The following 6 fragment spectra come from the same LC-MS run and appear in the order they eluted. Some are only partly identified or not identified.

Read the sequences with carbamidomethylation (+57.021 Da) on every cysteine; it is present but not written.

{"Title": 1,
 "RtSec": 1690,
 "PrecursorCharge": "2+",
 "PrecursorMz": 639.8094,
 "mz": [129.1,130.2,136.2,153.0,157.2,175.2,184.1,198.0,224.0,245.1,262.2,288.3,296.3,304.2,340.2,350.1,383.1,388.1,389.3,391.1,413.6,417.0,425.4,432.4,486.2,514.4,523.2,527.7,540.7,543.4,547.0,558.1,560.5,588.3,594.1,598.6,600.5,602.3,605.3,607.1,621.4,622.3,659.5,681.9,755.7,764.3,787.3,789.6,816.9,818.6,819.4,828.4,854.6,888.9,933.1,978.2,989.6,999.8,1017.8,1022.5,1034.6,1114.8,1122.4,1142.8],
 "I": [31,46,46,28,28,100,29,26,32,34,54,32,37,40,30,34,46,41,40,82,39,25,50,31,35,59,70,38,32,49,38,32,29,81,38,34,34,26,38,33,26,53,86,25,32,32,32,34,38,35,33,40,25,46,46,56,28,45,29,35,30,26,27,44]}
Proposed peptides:
* M[Oxidation]NETQAAQLTR, 0.99
Marked peaks: y(1)-H2O = 157.2; y(1) = 175.2; b(2)-NH3 = 245.1; b(2) = 262.2; y(3) = 389.3; b(3) = 391.1; y(5) = 588.3; b(5)-H2O = 602.3; y(6) = 659.5

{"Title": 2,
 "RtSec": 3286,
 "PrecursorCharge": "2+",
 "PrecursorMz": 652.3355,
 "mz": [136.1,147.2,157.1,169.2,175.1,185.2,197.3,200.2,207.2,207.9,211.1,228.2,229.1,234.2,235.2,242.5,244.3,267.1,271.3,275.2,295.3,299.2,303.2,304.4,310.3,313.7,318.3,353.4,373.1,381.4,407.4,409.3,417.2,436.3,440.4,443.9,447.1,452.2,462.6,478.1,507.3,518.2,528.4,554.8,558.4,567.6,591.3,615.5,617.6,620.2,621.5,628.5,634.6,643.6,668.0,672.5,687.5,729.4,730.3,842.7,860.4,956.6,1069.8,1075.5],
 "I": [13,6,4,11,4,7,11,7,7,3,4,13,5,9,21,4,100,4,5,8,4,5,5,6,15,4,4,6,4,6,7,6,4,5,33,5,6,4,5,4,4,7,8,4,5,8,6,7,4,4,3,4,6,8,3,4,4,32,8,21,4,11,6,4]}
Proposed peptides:
* YALNIGGPAGQDK, 0.99
Marked peaks: y(1) = 147.2; a(2) = 207.2; b(2) = 235.2; y(2)-H2O = 244.3; b(5)-NH3 = 558.4; y(8) = 729.4; y(8) 13C = 730.3; y(9) = 842.7; y(10) = 956.6

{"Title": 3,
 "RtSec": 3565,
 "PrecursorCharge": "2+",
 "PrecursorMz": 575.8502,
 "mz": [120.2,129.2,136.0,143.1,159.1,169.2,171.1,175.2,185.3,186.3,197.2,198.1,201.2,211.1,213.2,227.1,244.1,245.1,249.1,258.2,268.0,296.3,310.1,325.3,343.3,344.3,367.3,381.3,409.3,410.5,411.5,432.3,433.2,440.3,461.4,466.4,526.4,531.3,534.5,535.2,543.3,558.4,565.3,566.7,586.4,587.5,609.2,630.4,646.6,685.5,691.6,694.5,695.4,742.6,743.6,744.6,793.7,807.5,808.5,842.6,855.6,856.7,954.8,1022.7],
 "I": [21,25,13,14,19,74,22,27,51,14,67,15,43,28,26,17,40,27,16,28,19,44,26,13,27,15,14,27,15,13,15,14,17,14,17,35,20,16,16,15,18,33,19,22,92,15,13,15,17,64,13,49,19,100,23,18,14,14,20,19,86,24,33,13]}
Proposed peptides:
* VPVLGVPVQSR, 0.99
Marked peaks: a(2) = 169.2; y(1) = 175.2; b(2) = 197.2; b(3) = 296.3; y(6)^2 = 343.3; a(4) = 381.3; b(4) = 409.3; b(5) = 466.4; y(10)^2 = 526.4; b(6) = 565.3; y(5) = 586.4; y(5) 13C = 587.5; y(6) = 685.5; y(7) = 742.6; y(8) = 855.6; y(8) 13C = 856.7; y(9) = 954.8

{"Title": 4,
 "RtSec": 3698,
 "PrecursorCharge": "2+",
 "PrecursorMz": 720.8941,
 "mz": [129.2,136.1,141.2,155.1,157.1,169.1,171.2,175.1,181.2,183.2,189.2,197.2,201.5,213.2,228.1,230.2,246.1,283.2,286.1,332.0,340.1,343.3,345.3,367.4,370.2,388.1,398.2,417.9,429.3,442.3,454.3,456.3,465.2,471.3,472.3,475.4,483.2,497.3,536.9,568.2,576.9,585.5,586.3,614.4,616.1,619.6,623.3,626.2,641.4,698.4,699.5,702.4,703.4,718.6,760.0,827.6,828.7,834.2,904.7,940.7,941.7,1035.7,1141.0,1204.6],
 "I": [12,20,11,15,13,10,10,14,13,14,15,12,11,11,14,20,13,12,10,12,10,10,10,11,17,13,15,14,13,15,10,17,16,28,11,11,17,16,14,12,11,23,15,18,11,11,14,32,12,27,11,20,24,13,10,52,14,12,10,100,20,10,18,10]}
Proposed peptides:
* ATQSILEINPQAR, 0.99
Marked peaks: b(2)-H2O = 155.1; y(1) = 175.1; y(2) = 246.1; b(3)-H2O = 283.2; b(4)-H2O = 370.2; b(4) = 388.1; y(4) = 471.3; y(4) 13C = 472.3; y(5) = 585.5; b(6) = 614.4; y(11)-H2O^2 = 626.2; y(6) = 698.4; y(6) 13C = 699.5; y(7) = 827.6; y(7) 13C = 828.7; y(8) = 940.7; y(8) 13C = 941.7

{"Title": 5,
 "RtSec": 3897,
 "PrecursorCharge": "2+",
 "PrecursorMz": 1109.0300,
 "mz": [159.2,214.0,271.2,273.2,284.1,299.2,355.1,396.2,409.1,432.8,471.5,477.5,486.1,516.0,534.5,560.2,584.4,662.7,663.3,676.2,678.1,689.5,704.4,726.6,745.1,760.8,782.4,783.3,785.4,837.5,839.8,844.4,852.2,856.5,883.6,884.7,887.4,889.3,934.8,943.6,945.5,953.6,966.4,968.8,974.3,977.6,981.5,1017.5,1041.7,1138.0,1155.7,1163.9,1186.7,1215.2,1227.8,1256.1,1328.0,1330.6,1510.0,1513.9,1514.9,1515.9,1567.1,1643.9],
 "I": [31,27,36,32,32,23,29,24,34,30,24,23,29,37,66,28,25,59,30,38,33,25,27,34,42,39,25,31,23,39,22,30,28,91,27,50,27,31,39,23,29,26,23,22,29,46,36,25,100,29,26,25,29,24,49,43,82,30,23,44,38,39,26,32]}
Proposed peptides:
* SGGNPYGASVTANGQPLLENDR, 0.60
* something unlisted, 0.40
Marked peaks: b(4)-NH3 = 299.2; b(5)-NH3 = 396.2; b(8) = 704.4; y(7) = 856.5; y(9) = 1041.7; y(10) = 1155.7; y(12) = 1328.0; y(14) = 1513.9; y(14) 13C = 1514.9

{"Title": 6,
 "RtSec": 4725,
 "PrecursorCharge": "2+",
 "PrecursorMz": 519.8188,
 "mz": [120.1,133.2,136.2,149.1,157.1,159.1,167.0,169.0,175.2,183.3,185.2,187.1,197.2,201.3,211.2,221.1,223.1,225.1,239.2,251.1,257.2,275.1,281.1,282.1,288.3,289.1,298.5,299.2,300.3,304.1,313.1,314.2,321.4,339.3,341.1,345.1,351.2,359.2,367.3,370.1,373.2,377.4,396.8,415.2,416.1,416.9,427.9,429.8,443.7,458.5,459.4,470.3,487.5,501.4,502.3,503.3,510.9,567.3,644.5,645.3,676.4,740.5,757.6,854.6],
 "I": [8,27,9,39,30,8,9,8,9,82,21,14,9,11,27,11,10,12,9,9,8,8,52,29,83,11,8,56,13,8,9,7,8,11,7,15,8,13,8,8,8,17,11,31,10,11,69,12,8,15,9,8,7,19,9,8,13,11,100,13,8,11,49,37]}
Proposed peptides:
* LAPLGALDLR, 0.99
Marked peaks: y(1)-H2O or a(2) = 157.1; y(1) = 175.2; b(2) = 185.2; y(2) = 288.3; a(4) = 367.3; b(4)-H2O = 377.4; y(8)^2 = 427.9; precursor-H2O^2 = 510.9; y(6) = 644.5; y(7)-NH3 = 740.5; y(7) = 757.6; y(8) = 854.6

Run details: Proteins were proteolysed with trypsin. MS/MS fragmentation: HCD. Expect fragment mass errors of up to 0.5 m/z.